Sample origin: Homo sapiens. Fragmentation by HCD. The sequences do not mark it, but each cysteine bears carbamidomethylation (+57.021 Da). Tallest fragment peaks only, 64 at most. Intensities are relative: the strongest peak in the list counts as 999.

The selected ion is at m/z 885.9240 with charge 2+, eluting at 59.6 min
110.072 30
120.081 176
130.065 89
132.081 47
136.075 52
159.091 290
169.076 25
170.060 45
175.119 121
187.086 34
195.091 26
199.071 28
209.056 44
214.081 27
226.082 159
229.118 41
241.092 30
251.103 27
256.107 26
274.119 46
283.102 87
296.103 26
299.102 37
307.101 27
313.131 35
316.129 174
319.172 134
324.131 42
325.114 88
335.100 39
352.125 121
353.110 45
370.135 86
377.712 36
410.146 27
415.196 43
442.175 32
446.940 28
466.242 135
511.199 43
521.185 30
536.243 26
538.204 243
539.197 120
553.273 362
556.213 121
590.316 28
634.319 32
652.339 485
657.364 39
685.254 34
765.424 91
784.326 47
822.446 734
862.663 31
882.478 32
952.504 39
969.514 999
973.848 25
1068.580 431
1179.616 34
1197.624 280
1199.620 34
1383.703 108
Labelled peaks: [(120.081, "immonium F"), (159.091, "immonium W"), (175.119, "y1+"), (226.082, "b2-H2O+"), (229.118, "EV internal"), (256.107, "SW-H2O internal"), (274.119, "SW internal"), (283.102, "b3-H2O+"), (316.129, "WE internal"), (319.172, "y3+"), (370.135, "b4-H2O+"), (415.196, "WEV internal"), (466.242, "y4+"), (536.243, "y5-NH3+"), (553.273, "y5+"), (556.213, "b5-H2O+"), (590.316, "y11-H2O++"), (652.339, "y6+"), (685.254, "b6-H2O+"), (765.424, "y7+"), (784.326, "b7-H2O+"), (822.446, "y8+"), (969.514, "y9+"), (1068.580, "y10+"), (1179.616, "y11-H2O+"), (1197.624, "y11+"), (1383.703, "y12+")]
Leading candidate: ENGSWEVFGIVSFGSR, 99%
Modifications: none
Explained intensity: 75%
Bonds covered: 11 of 15
Protein: Chymotrypsin-C (CTRC, Q99895)
Residues: 225-240
Taxon: Homo sapiens
Residues whose order the peaks leave open: E1-S4, G14-S15